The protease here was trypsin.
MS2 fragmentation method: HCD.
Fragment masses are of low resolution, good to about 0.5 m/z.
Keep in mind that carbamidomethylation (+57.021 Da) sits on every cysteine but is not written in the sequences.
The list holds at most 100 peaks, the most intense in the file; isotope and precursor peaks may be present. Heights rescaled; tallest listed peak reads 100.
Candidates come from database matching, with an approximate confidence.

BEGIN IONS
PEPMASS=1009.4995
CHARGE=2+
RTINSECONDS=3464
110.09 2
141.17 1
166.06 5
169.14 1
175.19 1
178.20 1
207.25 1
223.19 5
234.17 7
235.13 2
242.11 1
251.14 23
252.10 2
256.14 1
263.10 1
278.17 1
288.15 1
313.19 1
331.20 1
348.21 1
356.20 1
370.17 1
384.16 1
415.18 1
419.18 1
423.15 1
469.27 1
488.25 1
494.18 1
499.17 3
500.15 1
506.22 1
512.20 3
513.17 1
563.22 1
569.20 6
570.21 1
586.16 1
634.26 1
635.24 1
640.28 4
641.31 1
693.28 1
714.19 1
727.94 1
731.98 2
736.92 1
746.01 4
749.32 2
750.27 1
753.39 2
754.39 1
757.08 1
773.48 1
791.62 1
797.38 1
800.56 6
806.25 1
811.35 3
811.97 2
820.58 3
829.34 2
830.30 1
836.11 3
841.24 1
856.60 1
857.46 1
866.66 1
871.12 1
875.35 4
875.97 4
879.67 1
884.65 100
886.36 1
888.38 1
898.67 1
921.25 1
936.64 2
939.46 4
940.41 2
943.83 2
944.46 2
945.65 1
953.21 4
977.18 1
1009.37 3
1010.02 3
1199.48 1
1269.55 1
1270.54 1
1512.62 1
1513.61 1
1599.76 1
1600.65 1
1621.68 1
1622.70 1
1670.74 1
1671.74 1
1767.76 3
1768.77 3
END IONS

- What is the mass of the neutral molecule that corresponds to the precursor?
  A neutral mass of 2016.984 Da follows from (m/z − 1.00728) × 2.

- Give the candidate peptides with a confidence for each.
  LHPASGADSKDWLAGPHMK (high)

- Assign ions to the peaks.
  223.19 [a2] | 234.17 [b2-NH3] | 251.14 [b2] | 512.20 [y4] | 513.17 [y4 13C] | 569.20 [y5] | 570.21 [y5 13C] | 640.28 [y6] | 641.31 [y6 13C] | 753.39 [y7] | 754.39 [y7 13C] | 800.56 [y15(2+)] | 836.11 [y16(2+)] | 875.35 [y17-H2O(2+)] | 884.65 [y17(2+)] | 939.46 [y8] | 940.41 [y8 13C] | 953.21 [y18(2+)] | 1767.76 [y17] | 1768.77 [y17 13C]

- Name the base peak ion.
  It is y17(2+) at m/z 884.65: the last 17 residues (PASGADSKDWLAGPHMK), charge 2+.

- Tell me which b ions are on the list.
  b2.

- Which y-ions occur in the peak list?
  y4, y5, y6, y7, y8, y15, y16, y17 and y18.

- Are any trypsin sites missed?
  1, after K10.